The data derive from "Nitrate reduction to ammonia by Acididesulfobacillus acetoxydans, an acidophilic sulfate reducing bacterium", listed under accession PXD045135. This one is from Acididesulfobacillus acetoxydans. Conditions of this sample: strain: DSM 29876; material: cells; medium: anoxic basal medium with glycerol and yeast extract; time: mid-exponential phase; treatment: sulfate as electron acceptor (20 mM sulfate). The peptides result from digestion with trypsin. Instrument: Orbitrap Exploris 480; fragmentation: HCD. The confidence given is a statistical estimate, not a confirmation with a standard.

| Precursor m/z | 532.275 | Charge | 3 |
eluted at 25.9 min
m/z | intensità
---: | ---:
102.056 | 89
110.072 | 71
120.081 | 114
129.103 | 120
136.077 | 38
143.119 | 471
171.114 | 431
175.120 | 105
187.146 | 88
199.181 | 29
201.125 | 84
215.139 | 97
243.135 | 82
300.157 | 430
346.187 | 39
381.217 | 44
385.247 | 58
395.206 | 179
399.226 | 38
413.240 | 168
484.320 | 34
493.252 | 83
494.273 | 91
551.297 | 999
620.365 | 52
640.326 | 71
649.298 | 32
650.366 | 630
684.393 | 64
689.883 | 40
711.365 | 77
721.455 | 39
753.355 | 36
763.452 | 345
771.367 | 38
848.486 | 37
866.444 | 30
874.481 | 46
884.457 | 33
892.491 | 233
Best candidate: EVERGEALAFFNGR (probable, 90%)
PTMs: none | Explained intensity: 14% | Cleavages seen: 6 of 13 | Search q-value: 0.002 | Organism: Acididesulfobacillus acetoxydans | Precursor neutral mass: 1593.803 Da | Residues the ladder does not order: E1-A7, N12-G13
Annotation:
a1: 102.056
imm(F): 120.081
y1: 175.120
a2: 201.125
y3: 346.187
y4: 493.252
y5: 640.326
y6: 711.365
b7-H2O: 753.355
b7: 771.367
b8-H2O: 866.444
b8: 884.457
Looks chimeric with: GLELVGVGYR (2+), giving b2 171.114, b3 300.157, y3 395.206, b4 413.240, y4 494.273, y5 551.297, y6 650.366, y7 763.452, y8 892.491